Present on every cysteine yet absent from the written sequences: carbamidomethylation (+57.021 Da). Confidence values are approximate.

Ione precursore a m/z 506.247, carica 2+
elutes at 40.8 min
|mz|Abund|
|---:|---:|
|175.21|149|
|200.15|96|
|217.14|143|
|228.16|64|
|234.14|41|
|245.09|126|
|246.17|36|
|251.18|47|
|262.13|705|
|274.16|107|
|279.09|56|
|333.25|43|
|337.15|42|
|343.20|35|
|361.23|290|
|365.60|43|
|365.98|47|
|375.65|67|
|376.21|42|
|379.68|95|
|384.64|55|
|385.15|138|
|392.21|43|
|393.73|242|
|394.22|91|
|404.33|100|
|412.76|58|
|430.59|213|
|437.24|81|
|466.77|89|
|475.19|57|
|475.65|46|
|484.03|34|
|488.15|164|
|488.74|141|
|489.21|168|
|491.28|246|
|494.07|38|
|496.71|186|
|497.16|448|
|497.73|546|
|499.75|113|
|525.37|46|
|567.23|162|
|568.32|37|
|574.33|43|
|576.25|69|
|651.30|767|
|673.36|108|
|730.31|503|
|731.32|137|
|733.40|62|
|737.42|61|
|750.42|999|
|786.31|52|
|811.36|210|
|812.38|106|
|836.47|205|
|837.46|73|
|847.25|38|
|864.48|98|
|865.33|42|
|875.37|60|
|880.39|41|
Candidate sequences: {"FNVCSGTVK": "confident"}
Mods: only the fixed ones | Molecular formula: C43H70N12O14S | Monoisotopic mass: 1010.4855 Da | Backbone bonds with an ion: 5 of 8 | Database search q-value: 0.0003 | Protein match: Autophagy-related protein 27 (AB1Y20_017971, A0AB34JN66) | Residues: 81-89 | Neutral mass: 1010.479 Da
Ions assigned: 404.33 [y4] | 491.28 [y5] | 651.30 [y6] | 750.42 [y7] | 375.65 [y7 2+] | 864.48 [y8] | 262.13 [b2] | 361.23 [b3] | 228.16 [y2-H2O] | 733.40 [y7-NH3] | 245.09 [b2-NH3] | 343.20 [b3-H2O] | 234.14 [a2] | 333.25 [a3] | 497.73 [prec-H2O 2+]

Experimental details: The sample was obtained from Prymnesium parvum. Sample conditions: strain: 12B1; material: lyophilized cell pellet; extract: tryptic peptides (urea/SDS lysate). Protease: trypsin. Fragmentation by CID; spectra measured on Orbitrap Fusion. Fragments were measured at unit resolution, so match them within 0.5 m/z.